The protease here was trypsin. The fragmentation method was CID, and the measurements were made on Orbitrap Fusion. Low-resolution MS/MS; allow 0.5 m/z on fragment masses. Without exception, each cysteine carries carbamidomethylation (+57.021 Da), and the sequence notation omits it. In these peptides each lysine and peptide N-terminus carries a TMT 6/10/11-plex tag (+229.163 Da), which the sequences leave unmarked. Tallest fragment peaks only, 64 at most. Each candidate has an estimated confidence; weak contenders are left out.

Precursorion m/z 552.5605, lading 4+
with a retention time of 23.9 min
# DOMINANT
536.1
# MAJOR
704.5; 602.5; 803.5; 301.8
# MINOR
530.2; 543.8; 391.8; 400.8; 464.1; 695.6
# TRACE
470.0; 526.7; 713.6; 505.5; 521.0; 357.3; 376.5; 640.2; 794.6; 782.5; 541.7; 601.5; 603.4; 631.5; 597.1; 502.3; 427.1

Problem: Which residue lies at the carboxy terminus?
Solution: The residue is lysine (K).

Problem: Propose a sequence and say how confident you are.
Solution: LRVEHEQASQPTPEK
Assignment confidence: near certain

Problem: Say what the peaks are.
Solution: [(536.1, "b12^3+"), (704.5, "b10^2+"), (602.5, "y3"), (803.5, "b12^2+"), (301.8, "y3^2+"), (530.2, "b12-H2O^3+"), (543.8, "y8^2+"), (400.8, "y5^2+"), (695.6, "b10-H2O^2+"), (505.5, "y2"), (376.5, "y1"), (603.4, "y3 isotope")]

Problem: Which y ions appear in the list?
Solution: y1, y2, y3, y5 and y8.